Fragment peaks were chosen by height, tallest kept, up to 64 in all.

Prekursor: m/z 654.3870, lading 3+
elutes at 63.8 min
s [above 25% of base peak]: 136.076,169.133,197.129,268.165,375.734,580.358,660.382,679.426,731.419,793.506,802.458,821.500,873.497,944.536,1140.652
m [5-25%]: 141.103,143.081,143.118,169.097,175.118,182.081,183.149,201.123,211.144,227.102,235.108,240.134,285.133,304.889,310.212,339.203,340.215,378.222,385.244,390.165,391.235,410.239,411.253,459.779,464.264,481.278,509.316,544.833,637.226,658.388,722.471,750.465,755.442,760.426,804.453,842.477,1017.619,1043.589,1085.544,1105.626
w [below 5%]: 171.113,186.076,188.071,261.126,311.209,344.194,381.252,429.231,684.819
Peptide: ARAAPLVAAPVAAAAPVFAAR 0.99
Modified residues: none
Theoretical neutral mass: 1960.1370 Da
Cleavages seen: 12 of 20
Organism: Hermetia illucens
Measured neutral mass: 1960.139 Da
Order not shown by the fragments: A1-L6, P16-V17, F18-A20
Annotated peaks: {"y1": 175.118, "y4": 464.264, "y6": 660.382, "y7": 731.419, "y8": 802.458, "y9": 873.497, "y10": 944.536, "y11": 1043.589, "y12": 1140.652, "b6": 580.358, "b7": 679.426, "b7++": 340.215, "b8": 750.465, "b8++": 375.734, "b9": 821.500, "b9++": 411.253, "b10++": 459.779, "b11": 1017.619, "b11++": 509.316, "b12++": 544.833, "a8": 722.471, "a9": 793.506, "int AP-CO": 141.103, "int AA": 143.081, "int VA-CO": 143.118, "int AP": 169.097, "int PV-CO": 169.133, "int VA": 171.113, "int PL-CO": 183.149, "int PV": 197.129, "int PL": 211.144, "int AAP": 240.134, "int APV": 268.165, "int PLV": 310.212, "int VAAP": 339.203, "int PVF": 344.194, "int APLV": 381.252, "int PVAAA": 410.239, "int PVAAAA": 481.278}

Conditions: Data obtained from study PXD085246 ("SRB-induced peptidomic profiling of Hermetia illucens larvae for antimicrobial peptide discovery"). The analysed material came from Hermetia illucens. Experimental condition: material: whole larvae; time: fifth-instar larvae, 24 h after challenge; treatment: untreated control; extract: 8 M urea lysate, ultrafiltration filtrate (peptides). Enzyme field: none; sample not digested. Precursors were fragmented using HCD; instrument: Q Exactive HF-X.